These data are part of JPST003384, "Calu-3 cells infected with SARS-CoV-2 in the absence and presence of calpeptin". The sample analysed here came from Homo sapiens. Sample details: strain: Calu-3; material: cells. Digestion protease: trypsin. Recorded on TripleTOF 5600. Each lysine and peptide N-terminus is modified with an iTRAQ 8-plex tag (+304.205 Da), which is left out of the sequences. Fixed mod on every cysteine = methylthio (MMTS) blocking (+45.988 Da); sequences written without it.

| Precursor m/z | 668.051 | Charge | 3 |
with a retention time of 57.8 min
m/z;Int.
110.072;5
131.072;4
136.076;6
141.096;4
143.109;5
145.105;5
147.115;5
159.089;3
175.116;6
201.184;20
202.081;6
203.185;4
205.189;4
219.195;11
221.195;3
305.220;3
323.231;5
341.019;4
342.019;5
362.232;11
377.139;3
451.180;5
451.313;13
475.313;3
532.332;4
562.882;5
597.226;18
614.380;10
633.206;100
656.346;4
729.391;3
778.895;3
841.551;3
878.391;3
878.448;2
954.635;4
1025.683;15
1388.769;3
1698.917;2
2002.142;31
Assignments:
451.313	y1 +K
614.380	y2 +Y
729.391	y3 +D
878.391	y4 +C
362.232	b1 +G
841.551	b5
954.635	b6 +L
1025.683	b7 +A
562.882	b8^2 +V
1388.769	b10 +CD
2002.142	prec
136.076	immonium Y
Best candidate: GRLPLLAVCDYK (0.99)
Calculated monoisotopic mass: 2001.1365 Da
Cleavages seen: 8 of 11
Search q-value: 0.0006
From protein: Plectin (PLEC, Q15149)
Residues: 942-953
Taxon: Homo sapiens
Observed mass: 2001.131 Da
Stretches of unproven order: R2-L5